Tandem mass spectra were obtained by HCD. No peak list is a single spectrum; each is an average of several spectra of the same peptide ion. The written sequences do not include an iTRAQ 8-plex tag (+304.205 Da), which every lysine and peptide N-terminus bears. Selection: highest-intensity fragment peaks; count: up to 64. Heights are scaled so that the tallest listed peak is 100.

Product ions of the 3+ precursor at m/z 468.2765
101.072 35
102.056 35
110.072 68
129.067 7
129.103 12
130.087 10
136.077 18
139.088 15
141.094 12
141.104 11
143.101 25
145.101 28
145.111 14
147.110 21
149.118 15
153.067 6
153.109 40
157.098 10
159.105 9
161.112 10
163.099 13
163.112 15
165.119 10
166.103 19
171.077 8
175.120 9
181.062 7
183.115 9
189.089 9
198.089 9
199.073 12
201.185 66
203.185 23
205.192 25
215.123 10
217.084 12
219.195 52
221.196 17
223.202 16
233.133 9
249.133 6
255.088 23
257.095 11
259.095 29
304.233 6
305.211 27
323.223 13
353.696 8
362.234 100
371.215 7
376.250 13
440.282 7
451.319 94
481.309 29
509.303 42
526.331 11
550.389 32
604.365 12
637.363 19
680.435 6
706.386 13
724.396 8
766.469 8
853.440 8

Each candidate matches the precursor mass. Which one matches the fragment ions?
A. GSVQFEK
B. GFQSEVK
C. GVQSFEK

B. Counting the matched b and y ions gives 2 for A, 8 for B and 2 for C.

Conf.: 99%
Labelled peaks: imm(Q) = 101.07; imm(E) = 102.06; cleaved tag = 305.21; b1 = 362.23; y1 = 451.32; a2 = 481.31; b2 = 509.30; y2 = 550.39; b3 = 637.36; b4-H2O = 706.39; b4 = 724.40; y4 = 766.47; b5 = 853.44